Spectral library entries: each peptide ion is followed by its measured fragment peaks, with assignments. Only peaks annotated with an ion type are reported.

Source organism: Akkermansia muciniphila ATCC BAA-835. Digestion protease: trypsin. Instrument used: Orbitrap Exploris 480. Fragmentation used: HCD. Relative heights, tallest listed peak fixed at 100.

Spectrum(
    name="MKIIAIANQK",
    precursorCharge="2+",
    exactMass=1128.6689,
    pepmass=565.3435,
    peakList=[(101.071, 15, "Imm-Q"), (104.053, 10, "Imm-M"), (129.102, 100, "y1-H2O"), (130.087, 5, "y1-NH3"), (147.113, 12, "y1"), (260.143, 31, "b2"), (298.213, 6, "int IIA"), (355.217, 8, "b3-H2O"), (372.189, 5, "y3-NH3"), (373.228, 35, "b3"), (389.214, 12, "y3"), (443.227, 6, "y4-NH3"), (460.252, 22, "y4"), (486.310, 5, "b4"), (499.823, 8, "y9++"), (573.335, 19, "y5"), (644.373, 43, "y6"), (757.458, 55, "y7"), (853.512, 5, "y8-NH3"), (870.542, 57, "y8"), (998.639, 5, "y9")]
)
Est. probability: 99%